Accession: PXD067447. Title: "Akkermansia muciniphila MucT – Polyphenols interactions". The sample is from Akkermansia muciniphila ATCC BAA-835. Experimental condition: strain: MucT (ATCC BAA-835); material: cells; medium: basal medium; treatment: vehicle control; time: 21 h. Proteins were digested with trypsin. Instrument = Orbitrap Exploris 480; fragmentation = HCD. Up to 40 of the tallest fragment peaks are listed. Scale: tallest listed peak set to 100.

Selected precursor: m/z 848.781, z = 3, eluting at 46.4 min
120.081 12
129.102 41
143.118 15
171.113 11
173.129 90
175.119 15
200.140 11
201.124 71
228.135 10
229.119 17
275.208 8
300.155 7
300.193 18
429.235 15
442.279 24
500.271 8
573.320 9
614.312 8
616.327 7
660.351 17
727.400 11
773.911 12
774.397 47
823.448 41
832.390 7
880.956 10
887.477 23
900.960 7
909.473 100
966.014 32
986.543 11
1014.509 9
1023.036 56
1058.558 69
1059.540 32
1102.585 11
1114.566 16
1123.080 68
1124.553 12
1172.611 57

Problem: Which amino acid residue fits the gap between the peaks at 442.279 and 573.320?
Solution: They sit 131.041 apart, and that matches methionine (M) (residue mass 131.040).

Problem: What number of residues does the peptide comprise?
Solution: The peptide is 24 residues long.

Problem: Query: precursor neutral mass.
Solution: Computed: 2543.321 Da. Method: (m/z − 1.00728) × 3.

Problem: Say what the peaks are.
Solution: 175.119 is y1 +R, 442.279 is y4 +PAV, 573.320 is y5 +M, 660.351 is y6 +S, 774.397 is y7 +N, 887.477 is y8 +L, 986.543 is y9 +V, 773.911 is y14^2, 823.448 is y15^2 +V, 880.956 is y16^2 +D, 909.473 is y17^2 +G, 966.014 is y18^2 +I, 1023.036 is y19^2 +N, 1058.558 is y20^2 +A, 1123.080 is y21^2 +E, 1172.611 is y22^2 +V, 201.124 is b2 +SI, 300.193 is b3 +V, 429.235 is b4 +E, 500.271 is b5 +A, 614.312 is b6 +N, 727.400 is b7 +I, 900.960 is y17-NH3^2, 1014.509 is y19-NH3^2, 1114.566 is y21-NH3^2, 173.129 is a2, 143.118 is int(IG-CO), 171.113 is int(IG), 200.140 is int(NI-CO), 228.135 is int(NI), 229.119 is int(VE), 300.155 is int(VEA), 120.081 is immonium F

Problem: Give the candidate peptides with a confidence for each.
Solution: SIVEANIGDVGRFAEVLNSMPAVR
Match confidence: very strong, 99%

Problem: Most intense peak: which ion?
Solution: Peak at m/z 909.473, assigned y17^2: the last 17 residues (GDVGRFAEVLNSMPAVR), charge 2+.